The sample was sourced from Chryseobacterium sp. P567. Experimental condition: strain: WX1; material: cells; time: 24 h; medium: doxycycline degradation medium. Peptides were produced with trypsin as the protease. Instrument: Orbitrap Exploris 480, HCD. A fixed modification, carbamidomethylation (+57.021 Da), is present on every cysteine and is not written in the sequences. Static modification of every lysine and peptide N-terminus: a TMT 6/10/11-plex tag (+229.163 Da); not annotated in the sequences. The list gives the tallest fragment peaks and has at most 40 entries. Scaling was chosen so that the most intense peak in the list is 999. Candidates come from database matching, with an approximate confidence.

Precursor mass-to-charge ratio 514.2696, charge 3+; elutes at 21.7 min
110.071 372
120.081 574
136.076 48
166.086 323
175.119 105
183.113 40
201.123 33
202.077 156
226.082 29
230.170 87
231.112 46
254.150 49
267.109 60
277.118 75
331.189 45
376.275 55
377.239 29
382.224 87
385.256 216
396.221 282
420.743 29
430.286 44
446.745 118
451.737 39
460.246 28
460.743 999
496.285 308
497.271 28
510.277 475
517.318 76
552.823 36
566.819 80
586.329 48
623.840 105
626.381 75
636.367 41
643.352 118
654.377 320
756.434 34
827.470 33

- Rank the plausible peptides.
  TVSHHEVINEF, very high

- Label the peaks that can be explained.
  y1 +F = 166.09 | b2 +TV = 430.29 | b3 +S = 517.32 | b4 +H = 654.38 | b5²⁺ +H = 396.22 | b6²⁺ +E = 460.74 | b7²⁺ +V = 510.28 | b8²⁺ +I = 566.82 | b9²⁺ +N = 623.84 | y2-H2O = 277.12 | b4-H2O = 636.37 | b6-H2O²⁺ = 451.74 | a4 = 626.38 | internal HE = 267.11 | Imm-H = 110.07 | Imm-F = 120.08 | whole tag = 230.17